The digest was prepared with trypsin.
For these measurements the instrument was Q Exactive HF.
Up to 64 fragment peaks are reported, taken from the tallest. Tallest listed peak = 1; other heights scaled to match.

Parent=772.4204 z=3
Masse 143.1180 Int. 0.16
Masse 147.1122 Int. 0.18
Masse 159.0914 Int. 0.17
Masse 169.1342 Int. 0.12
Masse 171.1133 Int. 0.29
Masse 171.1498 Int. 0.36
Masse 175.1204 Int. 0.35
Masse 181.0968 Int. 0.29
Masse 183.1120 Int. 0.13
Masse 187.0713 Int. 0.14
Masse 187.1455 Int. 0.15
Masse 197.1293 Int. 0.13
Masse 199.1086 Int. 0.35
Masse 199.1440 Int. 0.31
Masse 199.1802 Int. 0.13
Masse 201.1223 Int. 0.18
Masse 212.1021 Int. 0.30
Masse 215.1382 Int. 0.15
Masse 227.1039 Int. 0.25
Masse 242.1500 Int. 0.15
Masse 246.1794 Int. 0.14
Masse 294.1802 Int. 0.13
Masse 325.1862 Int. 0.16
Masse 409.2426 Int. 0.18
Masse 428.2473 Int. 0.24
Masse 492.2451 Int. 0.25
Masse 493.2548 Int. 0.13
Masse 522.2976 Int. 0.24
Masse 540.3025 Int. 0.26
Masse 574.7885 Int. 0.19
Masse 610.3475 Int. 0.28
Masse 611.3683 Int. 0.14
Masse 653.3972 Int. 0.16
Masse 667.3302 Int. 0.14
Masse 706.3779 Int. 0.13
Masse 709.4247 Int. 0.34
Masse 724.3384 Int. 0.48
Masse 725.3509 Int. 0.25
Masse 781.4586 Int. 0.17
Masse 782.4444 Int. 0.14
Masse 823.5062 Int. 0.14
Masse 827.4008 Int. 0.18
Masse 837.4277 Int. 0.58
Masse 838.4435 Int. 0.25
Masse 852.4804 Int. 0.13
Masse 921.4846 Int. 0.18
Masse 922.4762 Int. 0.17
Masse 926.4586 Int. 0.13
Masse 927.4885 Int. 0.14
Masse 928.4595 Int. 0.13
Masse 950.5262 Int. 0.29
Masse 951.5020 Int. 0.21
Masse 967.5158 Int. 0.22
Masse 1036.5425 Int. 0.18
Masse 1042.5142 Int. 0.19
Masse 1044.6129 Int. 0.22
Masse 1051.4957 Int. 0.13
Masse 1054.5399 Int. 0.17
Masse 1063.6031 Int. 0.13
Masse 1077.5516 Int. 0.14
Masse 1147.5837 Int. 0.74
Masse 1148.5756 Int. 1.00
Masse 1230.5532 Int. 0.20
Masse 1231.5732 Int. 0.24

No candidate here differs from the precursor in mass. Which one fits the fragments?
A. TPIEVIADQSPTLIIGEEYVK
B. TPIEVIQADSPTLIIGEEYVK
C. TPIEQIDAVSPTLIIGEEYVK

Candidate B: TPIEVIQADSPTLIIGEEYVK.

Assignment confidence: secure
Peak annotations:
ion	m/z
y1	147.1122
y2	246.1794
y3	409.2426
y5	667.3302
y6	724.3384
y7	837.4277
y8	950.5262
y9	1063.6031
b2	199.1086
b5	540.3025
b6	653.3972
b7	781.4586
b8	852.4804
b9	967.5158
b10	1054.5399
b2-H2O	181.0968
b3-H2O	294.1802
b5-H2O	522.2976
b10-H2O	1036.5425
a2	171.1133